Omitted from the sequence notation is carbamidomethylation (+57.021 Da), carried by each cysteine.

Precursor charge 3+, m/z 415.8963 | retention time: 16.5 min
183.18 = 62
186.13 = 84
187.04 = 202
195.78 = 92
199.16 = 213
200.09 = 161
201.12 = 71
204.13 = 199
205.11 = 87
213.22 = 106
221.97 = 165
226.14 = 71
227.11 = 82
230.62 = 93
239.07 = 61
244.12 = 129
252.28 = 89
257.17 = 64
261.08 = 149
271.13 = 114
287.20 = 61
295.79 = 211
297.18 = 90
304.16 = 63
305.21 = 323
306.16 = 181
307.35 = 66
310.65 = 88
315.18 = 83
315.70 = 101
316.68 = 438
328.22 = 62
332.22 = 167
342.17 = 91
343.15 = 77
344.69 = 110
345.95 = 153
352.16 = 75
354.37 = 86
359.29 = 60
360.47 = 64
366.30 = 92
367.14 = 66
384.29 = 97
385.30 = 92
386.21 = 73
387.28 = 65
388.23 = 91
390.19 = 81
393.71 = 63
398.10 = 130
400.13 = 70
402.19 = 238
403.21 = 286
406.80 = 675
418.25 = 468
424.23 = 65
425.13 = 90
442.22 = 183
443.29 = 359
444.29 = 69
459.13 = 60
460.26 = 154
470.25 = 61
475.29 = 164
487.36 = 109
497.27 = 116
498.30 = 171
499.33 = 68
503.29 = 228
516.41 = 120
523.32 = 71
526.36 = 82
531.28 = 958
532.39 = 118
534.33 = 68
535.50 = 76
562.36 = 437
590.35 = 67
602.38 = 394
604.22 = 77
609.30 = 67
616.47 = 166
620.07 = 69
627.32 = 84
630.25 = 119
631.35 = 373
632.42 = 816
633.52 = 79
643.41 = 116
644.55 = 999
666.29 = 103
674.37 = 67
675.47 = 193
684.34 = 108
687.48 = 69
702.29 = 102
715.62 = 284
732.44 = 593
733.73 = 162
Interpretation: RCTLLAAQANK (99%)
Monoisotopic mass: 1244.6659 Da; Precursor mass error: +0.9 ppm; Intensity explained: 22%; Bonds covered: 5 of 10; Protein: Rabankyrin-5 (Ankfy1, Q810B6); Taxon: Mus musculus; Neutral mass: 1244.667 Da; Order not shown by the fragments: R1-T3, N10-K11
Assigned peaks: 261.08 is y2, 332.22 is y3, 418.25 is b3, 460.26 is y4, 531.28 is b4 or y5, 602.38 is y6, 644.55 is b5, 715.62 is y7 or b6

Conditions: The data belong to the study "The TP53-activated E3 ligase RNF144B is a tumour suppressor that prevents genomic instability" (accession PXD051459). The material is from Mus musculus. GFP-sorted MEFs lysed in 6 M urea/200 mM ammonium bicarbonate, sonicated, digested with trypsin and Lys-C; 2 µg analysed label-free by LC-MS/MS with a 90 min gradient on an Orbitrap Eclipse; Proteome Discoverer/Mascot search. Sample conditions: material: oncogene-expressing (E1A, HRas G12V) mouse embryonic fibroblasts; genotype: control shRNA (Renilla); medium: DMEM with 10% FBS. The digestion used trypsin. The fragmentation method was HCD, and the measurements were made on Orbitrap Eclipse. Fragment m/z values are accurate only to about 0.5.